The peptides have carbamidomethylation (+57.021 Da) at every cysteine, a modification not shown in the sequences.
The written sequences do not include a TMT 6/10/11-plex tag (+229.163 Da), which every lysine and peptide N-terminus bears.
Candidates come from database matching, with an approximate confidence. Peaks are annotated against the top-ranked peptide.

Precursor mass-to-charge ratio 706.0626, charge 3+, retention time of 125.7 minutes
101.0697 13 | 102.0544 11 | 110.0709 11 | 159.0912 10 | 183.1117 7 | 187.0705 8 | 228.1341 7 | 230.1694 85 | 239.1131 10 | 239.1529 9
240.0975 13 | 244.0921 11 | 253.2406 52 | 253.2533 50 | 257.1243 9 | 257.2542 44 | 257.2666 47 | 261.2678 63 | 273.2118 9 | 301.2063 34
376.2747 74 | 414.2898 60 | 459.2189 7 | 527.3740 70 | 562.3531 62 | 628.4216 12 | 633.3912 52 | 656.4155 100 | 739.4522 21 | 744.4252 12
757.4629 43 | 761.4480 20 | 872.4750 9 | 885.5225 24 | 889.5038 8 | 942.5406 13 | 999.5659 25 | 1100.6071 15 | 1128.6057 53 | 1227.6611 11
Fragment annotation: 376.2747 = y(1), 562.3531 = y(2), 633.3912 = y(3), 761.4480 = y(4), 889.5038 = y(5), 301.2063 = b(1), 414.2898 = b(2), 527.3740 = b(3), 656.4155 = b(4), 757.4629 = b(5), 885.5225 = b(6), 942.5406 = b(7), 999.5659 = b(8), 1128.6057 = b(9), 744.4252 = y(4)-NH3, 872.4750 = y(5)-NH3, 739.4522 = b(5)-H2O, 273.2118 = a(1), 628.4216 = a(4), 1100.6071 = a(9), 187.0705 = internal GE, 228.1341 = internal VQ, 244.0921 = internal GGE, 257.1243 = internal QQ, 101.0697 = imm. Q, 102.0544 = imm. E, 159.0912 = imm. W, 230.1694 = whole tag
Putative peptide: ALIETQGGEVQQAWK
Confidence in the match: secure, 99%
Other contenders: none found
Modifications: only the fixed ones | Calculated monoisotopic mass: 2115.1730 Da | Precursor error: -3.3 ppm | Explained intensity: 73% | Bonds covered: 14 of 14 | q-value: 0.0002 | Protein: AarF domain-containing kinase (MGAL_10B003965, A0A8B6E1U6) | Observed mass: 2115.166 Da

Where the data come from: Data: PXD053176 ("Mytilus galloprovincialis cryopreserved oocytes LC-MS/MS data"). Biological source: Mytilus galloprovincialis. The sample: material: oocytes; multiplexed conditions: seawater control, DMSO 1.5 M, ethylene glycol 1.5 M, each cryoprotectant with flash freezing or monitored slow freezing; fraction: 5. For digestion, trypsin was used. Spectra from LTQ Orbitrap Elite.